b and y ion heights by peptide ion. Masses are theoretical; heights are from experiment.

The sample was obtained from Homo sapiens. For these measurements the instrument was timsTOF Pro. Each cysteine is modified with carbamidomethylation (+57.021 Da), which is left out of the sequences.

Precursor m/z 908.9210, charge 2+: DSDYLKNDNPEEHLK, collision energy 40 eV
260.197 / 87 y(2)+
397.256 / 78 y(3)+
594.241 / 63 b(5)+
655.341 / 49 y(5)+
752.394 / 15 y(6)+
951.405 / 32 b(8)+
981.464 / 24 y(8)+
1065.448 / 100 b(9)+

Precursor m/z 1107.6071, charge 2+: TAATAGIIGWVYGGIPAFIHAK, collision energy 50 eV
244.129 / 28 b(3)+
345.177 / 12 b(4)+
355.209 / 61 y(3)+
416.214 / 32 b(5)+
473.235 / 45 b(6)+
586.320 / 100 b(7)+
615.361 / 27 y(5)+
686.398 / 55 y(6)+
699.404 / 20 b(8)+
756.425 / 57 b(9)+
783.451 / 43 y(7)+
896.535 / 26 y(8)+
942.504 / 22 b(10)+
953.557 / 12 y(9)+
1010.578 / 25 y(10)+
1041.573 / 43 b(11)+
1173.641 / 46 y(11)+
1204.636 / 46 b(12)+
1272.710 / 58 y(12)+
1458.789 / 9 y(13)+
1515.811 / 21 y(14)+
1628.895 / 46 y(15)+

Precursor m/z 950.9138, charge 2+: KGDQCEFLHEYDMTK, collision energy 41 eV
301.151 / 62 b(3)+
379.201 / 94 y(3)+
494.228 / 100 y(4)+
589.240 / 59 b(5)+
657.291 / 71 y(5)+
718.282 / 16 b(6)+
786.334 / 83 y(6)+
865.351 / 36 b(7)+
923.393 / 17 y(7)+
978.435 / 41 b(8)+
1115.494 / 70 b(9)+
1183.545 / 17 y(9)+

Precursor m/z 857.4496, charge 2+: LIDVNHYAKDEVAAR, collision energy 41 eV
227.175 / 31 b(2)+
317.193 / 43 y(3)+
342.202 / 32 b(3)+
416.262 / 41 y(4)+
441.271 / 50 b(4)+
545.304 / 100 y(5)+
555.314 / 77 b(5)+
660.331 / 47 y(6)+
692.373 / 25 b(6)+
788.426 / 22 y(7)+
855.436 / 19 b(7)+
859.463 / 84 y(8)+
1022.527 / 10 y(9)+
1054.568 / 23 b(9)+
1159.585 / 22 y(10)+
1273.628 / 52 y(11)+
1298.638 / 19 b(11)+
1468.743 / 19 b(13)+

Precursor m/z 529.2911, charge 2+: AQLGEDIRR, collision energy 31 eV
200.103 / 42 b(2)+
313.187 / 25 b(3)+
331.220 / 30 y(2)+
370.208 / 22 b(4)+
444.304 / 100 y(3)+
499.251 / 26 b(5)+
559.331 / 47 y(4)+
614.278 / 21 b(6)+
727.362 / 12 b(7)+
745.395 / 56 y(6)+
858.479 / 34 y(7)+
883.463 / 25 b(8)+

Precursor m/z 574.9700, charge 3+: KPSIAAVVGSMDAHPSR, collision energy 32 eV
341.667 / 63 y(6)++
359.204 / 41 y(3)+
496.263 / 100 y(4)+
497.308 / 21 b(5)+
528.748 / 59 y(10)++
567.300 / 44 y(5)+
568.345 / 20 b(6)+
682.327 / 50 y(6)+
813.367 / 60 y(7)+
957.421 / 42 y(9)+
1056.489 / 10 y(10)+
1297.632 / 19 y(13)+

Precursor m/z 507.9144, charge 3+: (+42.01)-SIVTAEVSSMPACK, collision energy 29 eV
307.143 / 87 y(2)+
378.181 / 64 y(3)+
440.207 / 100 y(8)++
540.247 / 88 y(10)++
640.305 / 64 y(12)++
643.330 / 33 b(6)+
693.306 / 80 y(6)+
1047.503 / 78 b(10)+

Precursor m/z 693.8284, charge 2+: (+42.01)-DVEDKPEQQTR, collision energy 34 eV
386.156 / 80 b(3)+
532.284 / 59 y(4)+
629.278 / 100 b(5)+
758.379 / 17 y(6)+
855.373 / 78 b(7)+
983.432 / 81 b(8)+

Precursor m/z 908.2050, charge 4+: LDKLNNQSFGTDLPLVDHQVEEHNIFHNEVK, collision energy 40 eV
357.213 / 28 b(3)+
375.224 / 100 y(3)+
470.297 / 11 b(4)+
489.267 / 25 y(4)+
500.764 / 85 y(8)++
530.775 / 88 b(9)++
559.285 / 59 b(10)++
569.294 / 54 y(9)++
584.340 / 53 b(5)+
626.326 / 29 y(5)+
633.815 / 31 y(10)++
667.323 / 87 b(12)++
698.383 / 11 b(6)+
773.394 / 31 y(6)+
811.900 / 52 y(13)++
826.442 / 34 b(7)+
880.429 / 37 y(14)++
886.478 / 22 y(7)+
913.474 / 22 b(8)+
937.943 / 25 y(15)++
987.477 / 43 y(16)++
1000.521 / 47 y(8)+
1044.019 / 64 y(17)++
1092.545 / 76 y(18)++
1137.580 / 28 y(9)+
1149.087 / 89 y(19)++
1206.601 / 51 y(20)++
1285.635 / 41 y(22)++
1315.646 / 14 b(23)++
1333.638 / 69 b(12)+

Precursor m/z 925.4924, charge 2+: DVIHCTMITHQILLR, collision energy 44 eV
465.246 / 75 b(4)+
514.371 / 71 y(4)+
625.276 / 71 b(5)+
642.430 / 20 y(5)+
726.324 / 37 b(6)+
779.489 / 34 y(6)+
857.364 / 64 b(7)+
880.536 / 97 y(7)+
970.448 / 100 b(8)+
993.620 / 37 y(8)+
1225.708 / 20 y(10)+